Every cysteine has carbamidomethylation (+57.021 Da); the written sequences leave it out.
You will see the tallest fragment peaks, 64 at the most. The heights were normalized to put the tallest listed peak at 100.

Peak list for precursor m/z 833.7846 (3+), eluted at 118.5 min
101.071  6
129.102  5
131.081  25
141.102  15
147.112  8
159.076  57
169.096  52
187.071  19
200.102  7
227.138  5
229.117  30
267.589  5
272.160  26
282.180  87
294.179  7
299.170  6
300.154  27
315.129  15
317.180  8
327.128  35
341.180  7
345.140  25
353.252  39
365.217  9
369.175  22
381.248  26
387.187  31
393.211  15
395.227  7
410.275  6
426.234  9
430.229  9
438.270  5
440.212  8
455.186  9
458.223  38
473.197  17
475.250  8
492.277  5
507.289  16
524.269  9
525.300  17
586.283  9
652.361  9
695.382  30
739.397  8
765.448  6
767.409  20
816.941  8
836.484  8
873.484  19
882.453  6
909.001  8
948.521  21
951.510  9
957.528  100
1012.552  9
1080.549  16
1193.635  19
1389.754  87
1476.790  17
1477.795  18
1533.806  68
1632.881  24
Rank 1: SAIDAQPALVGSPVLEDALKETFK, probability 75%; else none of these, probability 25%
Matched peaks:
101.071  6 [immonium Q]
129.102  5 [y1-18]
131.081  25 [a2]
141.102  15 [internal PA-28]
147.112  8 [y1]
159.076  57 [b2]
169.096  52 [internal PA]
187.071  19 [internal DA]
200.102  7 [internal AQ]
227.138  5 [?]
229.117  30 [internal ID]
267.589  5 [?]
272.160  26 [b3]
282.180  87 [internal PAL]
294.179  7 [y2]
299.170  6 [?]
300.154  27 [internal AID]
315.129  15 [internal DAQ]
317.180  8 [?]
327.128  35 [?]
341.180  7 [internal VGSP]
345.140  25 [?]
353.252  39 [?]
365.217  9 [?]
369.175  22 [b4-18]
381.248  26 [internal PALV]
387.187  31 [b4]
393.211  15 [?]
395.227  7 [y3]
410.275  6 [?]
426.234  9 [?]
430.229  9 [a5]
438.270  5 [internal PALVG]
440.212  8 [b5-18]
455.186  9 [?]
458.223  38 [b5]
473.197  17 [?]
475.250  8 [?]
492.277  5 [?]
507.289  16 [?]
524.269  9 [y4]
525.300  17 [internal PALVGS]
586.283  9 [b6]
652.361  9 [y5]
695.382  30 [y12^2+]
739.397  8 [?]
765.448  6 [y6]
767.409  20 [y14^2+]
816.941  8 [y15^2+]
836.484  8 [y7]
873.484  19 [y16^2+]
882.453  6 [?]
909.001  8 [y17^2+]
948.521  21 [?]
951.510  9 [y8]
957.528  100 [y18^2+]
1012.552  9 [y19-18^2+]
1080.549  16 [y9]
1193.635  19 [y10]
1389.754  87 [y12]
1476.790  17 [y13]
1477.795  18 [y13 isotope]
1533.806  68 [y14]
1632.881  24 [y15]

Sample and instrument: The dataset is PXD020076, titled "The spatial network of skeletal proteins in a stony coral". Sampled organism(s): Stylophora pistillata. The study maps spatial protein–protein interactions among the organic matrix proteins embedded in the skeleton of the stony coral Stylophora pistillata. Cleaned, powdered skeleton was chemically cross-linked with BS3, then decalcified in EDTA, giving EDTA-soluble and EDTA-insoluble protein fractions. Cross-linked peptides were identified by tandem mass spectrometry to build interaction networks. The sample: material: skeleton (cleaned skeletal powder); treatment: BS3 cross-linking; extract: EDTA-soluble skeletal organic matrix. Protein cleavage by trypsin. Acquired on Q Exactive HF.